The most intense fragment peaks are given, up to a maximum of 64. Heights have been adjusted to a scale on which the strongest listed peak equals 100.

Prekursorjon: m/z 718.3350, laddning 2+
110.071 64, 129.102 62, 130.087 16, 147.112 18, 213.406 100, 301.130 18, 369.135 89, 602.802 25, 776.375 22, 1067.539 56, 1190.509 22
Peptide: C[Carbamidomethyl]AHYKAESENVK
Certainty: 0.90
Modified residues: carbamidomethylation on C1 | Formula: C60H94N18O21S | Monoisotopic mass: 1434.6562 Da | Intensity explained: 80% | Backbone bonds with an ion: 5 of 11 | From protein: Uncharacterized protein (DPMN_035792, A0A9D4MBB1) | Location: 55-66 | Protein's organism: Dreissena polymorpha | Measured neutral mass: 1434.655 Da | Order taken from the database: C1-A2, Y4-K5, A6-N10
Marked peaks: 110.071: Imm-H, 129.102: y1-H2O, 130.087: y1-NH3, 147.112: y1, 301.130: int(HY), 369.135: b3, 602.802: y10 2+, 776.375: y7, 1067.539: y9, 1190.509: b10

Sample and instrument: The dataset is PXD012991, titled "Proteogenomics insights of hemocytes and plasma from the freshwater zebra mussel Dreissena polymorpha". Biological source: Dreissena polymorpha. The digest was prepared with trypsin. Note that the instrument was Q Exactive.